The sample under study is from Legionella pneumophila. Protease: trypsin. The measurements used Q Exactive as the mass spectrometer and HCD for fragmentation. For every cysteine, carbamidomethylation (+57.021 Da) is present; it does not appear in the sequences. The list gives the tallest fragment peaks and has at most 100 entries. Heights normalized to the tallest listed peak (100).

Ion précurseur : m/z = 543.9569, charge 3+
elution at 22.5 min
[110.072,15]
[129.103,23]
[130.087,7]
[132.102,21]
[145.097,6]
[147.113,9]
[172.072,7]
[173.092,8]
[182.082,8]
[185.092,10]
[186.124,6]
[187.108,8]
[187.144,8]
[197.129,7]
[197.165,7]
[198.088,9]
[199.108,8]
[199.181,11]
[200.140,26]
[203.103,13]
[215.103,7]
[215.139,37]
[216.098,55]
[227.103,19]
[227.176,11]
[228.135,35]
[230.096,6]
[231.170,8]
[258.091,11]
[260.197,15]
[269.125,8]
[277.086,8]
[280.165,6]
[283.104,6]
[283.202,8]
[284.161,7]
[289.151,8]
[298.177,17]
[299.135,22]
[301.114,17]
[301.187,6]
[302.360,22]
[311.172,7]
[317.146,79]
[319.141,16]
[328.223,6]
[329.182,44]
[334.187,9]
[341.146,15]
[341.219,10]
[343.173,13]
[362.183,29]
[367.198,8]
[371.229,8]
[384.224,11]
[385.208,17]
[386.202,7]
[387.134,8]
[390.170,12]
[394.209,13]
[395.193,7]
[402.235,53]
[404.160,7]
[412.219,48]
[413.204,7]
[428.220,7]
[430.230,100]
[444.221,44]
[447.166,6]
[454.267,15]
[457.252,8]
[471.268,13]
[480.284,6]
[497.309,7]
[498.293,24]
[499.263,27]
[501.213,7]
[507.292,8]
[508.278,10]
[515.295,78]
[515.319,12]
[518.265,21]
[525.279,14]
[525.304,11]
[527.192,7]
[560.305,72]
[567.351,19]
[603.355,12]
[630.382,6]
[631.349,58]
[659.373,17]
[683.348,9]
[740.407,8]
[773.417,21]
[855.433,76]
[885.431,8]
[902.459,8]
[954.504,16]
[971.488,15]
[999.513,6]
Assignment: KIEM[Oxidation]LPENVGNEIK
Certainty: 0.99
Chemical formula: C70H120N18O24S
Precursor mass error: +2.8 ppm
Bond coverage: 9 of 13
Protein: Large ribosomal subunit protein bL21 (rplU, Q5ZS68)
Location: 21-34
Taxon: Legionella pneumophila
Precursor neutral mass: 1628.849 Da
Specificity: one end was not made by the enzyme
Order taken from the database: K1-E3, G10-E12
Identified fragments: 147.113 y1, 260.197 y2, 560.305 y5, 659.373 y6, 773.417 y7, 902.459 y8, 999.513 y9, 371.229 b3, 518.265 b4, 631.349 b5, 971.488 b8, 129.103 y1-H2O, 130.087 y1-NH3, 885.431 y8-NH3, 454.267 b4-CH4SO, 567.351 b5-CH4SO, 603.355 a5